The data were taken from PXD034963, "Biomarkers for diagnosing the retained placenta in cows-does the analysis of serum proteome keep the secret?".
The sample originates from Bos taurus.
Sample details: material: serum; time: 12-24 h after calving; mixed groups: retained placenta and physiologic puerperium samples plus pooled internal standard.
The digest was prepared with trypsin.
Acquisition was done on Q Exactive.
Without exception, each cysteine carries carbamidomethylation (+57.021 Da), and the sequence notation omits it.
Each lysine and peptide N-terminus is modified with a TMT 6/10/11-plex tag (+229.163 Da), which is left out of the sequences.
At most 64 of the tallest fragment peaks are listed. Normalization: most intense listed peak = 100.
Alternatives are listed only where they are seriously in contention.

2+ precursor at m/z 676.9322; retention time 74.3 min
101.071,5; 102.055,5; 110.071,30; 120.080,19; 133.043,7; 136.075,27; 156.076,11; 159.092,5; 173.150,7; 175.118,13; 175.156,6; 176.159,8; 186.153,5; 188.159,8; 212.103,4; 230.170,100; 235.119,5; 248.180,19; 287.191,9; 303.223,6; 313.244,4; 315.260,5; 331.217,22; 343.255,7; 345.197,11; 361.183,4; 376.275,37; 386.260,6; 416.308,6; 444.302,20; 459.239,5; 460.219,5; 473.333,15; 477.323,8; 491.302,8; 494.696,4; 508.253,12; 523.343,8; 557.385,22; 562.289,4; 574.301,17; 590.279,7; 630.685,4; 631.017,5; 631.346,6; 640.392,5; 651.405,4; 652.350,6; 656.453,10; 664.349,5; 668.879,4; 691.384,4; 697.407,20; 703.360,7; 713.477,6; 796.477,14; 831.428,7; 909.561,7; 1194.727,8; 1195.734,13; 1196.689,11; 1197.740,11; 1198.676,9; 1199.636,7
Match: TLLVGYTK
Probability: 0.99
Calculated monoisotopic mass: 1351.8481 Da | Error: +1.3 ppm | Intensity explained: 44% | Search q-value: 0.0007 | Precursor neutral mass: 1351.850 Da | Peptide ends: one end was not made by the enzyme
Peak assignments:
mz,ion
136.075,imm Y
230.170,cleaved tag
303.223,a(1)
331.217,b(1)
376.275,y(1)
416.308,a(2)
444.302,b(2)
477.323,y(2)
557.385,b(3)
640.392,y(3)
656.453,b(4)
697.407,y(4)
713.477,b(5)
796.477,y(5)
909.561,y(6)